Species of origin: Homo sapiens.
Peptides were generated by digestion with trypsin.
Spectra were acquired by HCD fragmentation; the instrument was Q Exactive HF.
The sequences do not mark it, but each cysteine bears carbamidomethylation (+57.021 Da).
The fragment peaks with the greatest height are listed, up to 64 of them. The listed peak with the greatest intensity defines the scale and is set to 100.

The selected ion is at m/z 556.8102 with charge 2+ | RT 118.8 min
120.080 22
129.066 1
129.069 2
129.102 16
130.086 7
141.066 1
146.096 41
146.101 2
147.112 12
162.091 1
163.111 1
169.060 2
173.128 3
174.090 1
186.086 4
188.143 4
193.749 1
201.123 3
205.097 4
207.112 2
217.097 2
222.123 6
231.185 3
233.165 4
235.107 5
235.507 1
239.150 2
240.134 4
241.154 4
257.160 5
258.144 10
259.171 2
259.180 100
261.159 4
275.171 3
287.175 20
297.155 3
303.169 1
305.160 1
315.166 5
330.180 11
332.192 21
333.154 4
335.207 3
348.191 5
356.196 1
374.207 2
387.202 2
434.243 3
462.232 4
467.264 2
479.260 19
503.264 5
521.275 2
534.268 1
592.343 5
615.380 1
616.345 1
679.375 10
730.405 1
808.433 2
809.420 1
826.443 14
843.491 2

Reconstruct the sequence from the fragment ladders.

A neutral mass of 1111.606 Da follows from the precursor at m/z 556.8102 with charge 2+.

y ladder from the C-terminus, baseline water + proton = 19.018:
y1 147.112: +128.094 = K
y2 275.171: +128.059 = Q
y3 332.192: +57.021 = G
y4 479.260: +147.068 = F
y5 592.343: +113.083 = L/I
y6 679.375: +87.032 = S
y7 826.443: +147.068 = F
Whole peptide (MH+) minus the last y ion: 286.17 = a stretch of undetermined residues

b ladder as read from the N-terminus, with a proton (1.007) as the base:
b1 174.090: +173.083 = F with the terminal +26.02
b2 287.175: +113.085 = L/I
b3 434.243: +147.068 = F
b4 521.275: +87.032 = S

The matched peptide reads [Delta:H(2)C(2)]-FLFSLFGQK and has a calculated mass of 1111.607 Da. Telling L from I takes more than these masses.

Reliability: 90%
Identified fragments: 120.080 (immonium F) | 129.102 (y1-H2O) | 130.086 (y1-NH3) | 146.096 (a1) | 147.112 (y1) | 173.128 (SL-CO internal) | 174.090 (b1) | 186.086 (GQ internal) | 201.123 (SL internal) | 205.097 (FG internal) | 207.112 (FS-CO internal) | 217.097 (FS-H2O internal) | 233.165 (LF-CO internal) | 235.107 (FS internal) | 240.134 (y4²⁺) | 257.160 (y2-H2O) | 258.144 (y2-NH3) | 259.180 (a2) | 261.159 (LF internal) | 275.171 (y2) | 287.175 (b2) | 315.166 (y3-NH3) | 330.180 (LFS-H2O internal) | 332.192 (y3) | 333.154 (FGQ internal) | 348.191 (LFS internal) | 434.243 (b3) | 462.232 (y4-NH3) | 479.260 (y4) | 503.264 (b4-H2O) | 521.275 (b4) | 592.343 (y5) | 616.345 (b5-H2O) | 679.375 (y6) | 808.433 (y7-H2O) | 809.420 (y7-NH3) | 826.443 (y7)